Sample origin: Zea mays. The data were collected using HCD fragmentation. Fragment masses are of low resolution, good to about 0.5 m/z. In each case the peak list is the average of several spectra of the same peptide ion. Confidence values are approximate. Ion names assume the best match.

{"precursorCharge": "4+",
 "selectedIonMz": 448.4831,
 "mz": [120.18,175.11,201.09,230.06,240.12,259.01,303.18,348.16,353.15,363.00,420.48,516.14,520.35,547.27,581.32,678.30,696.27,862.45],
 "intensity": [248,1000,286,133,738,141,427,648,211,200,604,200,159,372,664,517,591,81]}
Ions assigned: 175.11 (y1); 303.18 (y2); 581.32 (y4); 348.16 (y5^2); 678.30 (y5-17); 862.45 (y7-17); 240.12 (b2-18); 547.27 (b5-18); 230.06 (a2)
Putative peptide: EKPLPM[Oxidation]EAALNDYKR
Assignment confidence: fairly confident, 90%
Modified residues: oxidation on M6 | Formula: C78H127N21O25S | Monoisotopic mass: 1789.9033 Da | Intensity explained: 63% | From protein: 4-hydroxy-7-methoxy-3-oxo-3,4-dihydro-2H-1,4-benzoxazin-2-yl glucoside beta-D-glucosidase 2, chloroplastic (GLU2, Q41761) | Residues the ladder does not order: E1-L10, D12-Y13